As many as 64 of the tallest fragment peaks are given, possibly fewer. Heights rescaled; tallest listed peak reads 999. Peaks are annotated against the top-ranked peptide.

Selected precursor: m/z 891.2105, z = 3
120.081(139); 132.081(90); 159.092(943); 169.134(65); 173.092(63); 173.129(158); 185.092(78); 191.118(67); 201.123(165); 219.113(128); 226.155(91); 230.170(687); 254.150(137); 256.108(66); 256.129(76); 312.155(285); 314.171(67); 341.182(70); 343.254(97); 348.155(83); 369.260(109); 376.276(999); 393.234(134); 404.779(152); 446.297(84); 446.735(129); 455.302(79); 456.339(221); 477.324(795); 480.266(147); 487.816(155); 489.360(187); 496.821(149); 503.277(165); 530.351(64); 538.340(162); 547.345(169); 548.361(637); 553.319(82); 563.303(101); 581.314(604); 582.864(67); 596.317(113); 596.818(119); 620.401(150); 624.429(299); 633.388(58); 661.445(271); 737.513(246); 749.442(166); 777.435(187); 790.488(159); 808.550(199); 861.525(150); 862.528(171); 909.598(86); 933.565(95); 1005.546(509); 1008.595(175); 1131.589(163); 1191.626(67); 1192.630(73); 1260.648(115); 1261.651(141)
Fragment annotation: 376.276 y(1) +K(tmt); 489.360 y(2) +I; 620.401 y(3) +M; 749.442 y(4) +E; 862.528 y(5) +L; 933.565 y(6) +A; 343.254 b(1) +(tmt)-I; 456.339 b(2) +I; 624.429 b(4) +PA; 737.513 b(5) +I; 808.550 b(6) +A; 909.598 b(7) +T; 314.171 internal-ALE; 230.170 whole tag
Candidate: (tmt)-IIPAIATTTATVSGLVALEMIK(tmt) [firm]
Molecular formula: C116[13C]8H217N25[15N]2O34S | Calculated monoisotopic mass: 2670.6011 Da | Matched intensity: 29% | Bonds covered: 12 of 21 | Precursor neutral mass: 2670.610 Da
Looks chimeric with: (tmt)-YSTPVDIWSIGTIFAELATK(tmt) (3+, m/z 890.84): 477.324 y(2); 480.266 b(2); 548.361 y(3); 581.314 b(3); 661.445 y(4); 777.435 b(5); 790.488 y(5); 861.525 y(6); 1005.546 b(7); 1008.595 y(7); 1191.626 b(8)

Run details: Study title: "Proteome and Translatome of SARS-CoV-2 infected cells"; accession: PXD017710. Sample origin: Homo sapiens. Sample conditions: run type: fraction series; material: cells; fraction: 8. Digestion of the proteins employed trypsin. Acquisition details: instrument Q Exactive HF, fragmentation HCD.